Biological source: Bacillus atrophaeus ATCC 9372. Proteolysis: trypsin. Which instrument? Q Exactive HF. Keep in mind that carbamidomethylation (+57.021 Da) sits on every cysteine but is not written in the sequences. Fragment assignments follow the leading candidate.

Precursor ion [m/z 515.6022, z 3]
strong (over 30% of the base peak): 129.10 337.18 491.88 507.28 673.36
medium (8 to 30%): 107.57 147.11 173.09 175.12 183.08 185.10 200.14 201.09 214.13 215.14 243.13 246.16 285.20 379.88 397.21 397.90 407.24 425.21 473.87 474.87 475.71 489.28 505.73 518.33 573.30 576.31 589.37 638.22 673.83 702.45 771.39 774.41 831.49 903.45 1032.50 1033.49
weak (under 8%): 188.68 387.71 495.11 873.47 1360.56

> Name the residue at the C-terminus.
It is arginine (R).

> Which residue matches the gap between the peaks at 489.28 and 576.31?
The distance between the peaks is 87.03, which fits the residue mass of serine (S), 87.03.

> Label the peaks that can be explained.
y1 +R: 175.12
y4 +GKE: 489.28
y5 +S: 576.31
y6 +P: 673.36
y6++: 337.18
y7 +T: 774.41
y7++: 387.71
y8 +E: 903.45
y9 +E: 1032.50
y10++ +I: 573.30
b2 +AK: 200.14
b7: 771.39
y9 isotope: 1033.49

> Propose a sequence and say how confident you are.
AKAEIEETPSGKER
Confidence: 99%
Next best: n/a

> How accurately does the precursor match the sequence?
Compared with the calculated m/z (515.6020), the error amounts to +0.4 ppm.

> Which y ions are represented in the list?
y1, y4, y5, y6, y7, y8, y9 and y10.

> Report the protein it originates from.
DNA gyrase subunit A (gyrA, A0ABM5M3A3), residues 245 to 258.

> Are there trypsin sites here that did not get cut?
Missed cleavages: 2; C-terminal to K2 and K12.